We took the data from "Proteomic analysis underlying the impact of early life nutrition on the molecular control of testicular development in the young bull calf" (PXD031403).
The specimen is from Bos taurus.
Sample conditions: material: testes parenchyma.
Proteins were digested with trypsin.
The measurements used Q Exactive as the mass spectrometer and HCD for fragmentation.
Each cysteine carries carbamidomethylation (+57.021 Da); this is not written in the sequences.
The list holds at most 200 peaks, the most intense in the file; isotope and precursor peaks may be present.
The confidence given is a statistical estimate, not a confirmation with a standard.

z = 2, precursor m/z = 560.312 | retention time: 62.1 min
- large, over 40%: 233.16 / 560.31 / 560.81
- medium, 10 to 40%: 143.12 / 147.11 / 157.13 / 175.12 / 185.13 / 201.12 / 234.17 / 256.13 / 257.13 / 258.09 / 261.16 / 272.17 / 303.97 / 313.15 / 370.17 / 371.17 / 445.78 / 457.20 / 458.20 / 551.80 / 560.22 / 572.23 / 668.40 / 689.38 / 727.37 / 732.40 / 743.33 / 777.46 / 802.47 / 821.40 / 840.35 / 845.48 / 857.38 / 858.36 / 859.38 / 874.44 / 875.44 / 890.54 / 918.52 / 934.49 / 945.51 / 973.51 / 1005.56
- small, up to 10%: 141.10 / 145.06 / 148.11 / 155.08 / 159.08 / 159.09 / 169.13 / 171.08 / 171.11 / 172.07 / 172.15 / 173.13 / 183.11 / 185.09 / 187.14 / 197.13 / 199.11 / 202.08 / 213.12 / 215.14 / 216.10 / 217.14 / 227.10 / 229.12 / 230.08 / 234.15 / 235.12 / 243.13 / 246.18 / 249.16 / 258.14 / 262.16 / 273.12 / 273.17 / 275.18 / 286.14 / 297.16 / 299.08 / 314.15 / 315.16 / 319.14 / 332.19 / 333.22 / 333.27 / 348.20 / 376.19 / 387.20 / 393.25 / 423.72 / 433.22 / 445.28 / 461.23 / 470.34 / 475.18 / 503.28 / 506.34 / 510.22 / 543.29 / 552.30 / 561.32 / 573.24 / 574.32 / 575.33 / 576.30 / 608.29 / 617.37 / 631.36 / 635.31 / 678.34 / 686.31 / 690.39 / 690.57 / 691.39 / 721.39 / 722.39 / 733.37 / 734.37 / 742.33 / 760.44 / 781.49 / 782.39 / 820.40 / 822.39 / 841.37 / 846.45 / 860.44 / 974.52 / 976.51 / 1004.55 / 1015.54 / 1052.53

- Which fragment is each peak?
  [(147.11, "y1"), (148.11, "y1 isotope"), (202.08, "a2"), (230.08, "b2"), (246.18, "y2"), (315.16, "a3"), (393.25, "y3"), (445.78, "y7++"), (503.28, "y8++"), (506.34, "y4"), (551.80, "prec-NH3++"), (552.30, "prec-NH3++ isotope"), (560.31, "prec++"), (560.81, "prec++ isotope"), (561.32, "prec++ 2nd isotope"), (727.37, "b6"), (760.44, "y6-NH3"), (777.46, "y6"), (874.44, "b7"), (875.44, "b7 isotope"), (890.54, "y7"), (945.51, "a8"), (973.51, "b8"), (974.52, "b8 isotope"), (1005.56, "y8")]

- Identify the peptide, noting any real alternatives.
  NDLDRLFVK
Confidence: firm, 98%

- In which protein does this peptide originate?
  Cytoskeleton associated protein 4 (CKAP4, F1ME65), residues 573 to 581.

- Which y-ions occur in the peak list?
  y1, y2, y3, y4, y6, y7 and y8.

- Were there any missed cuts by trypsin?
  After R5; 1 in total.

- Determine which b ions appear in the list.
  b2, b6, b7 and b8.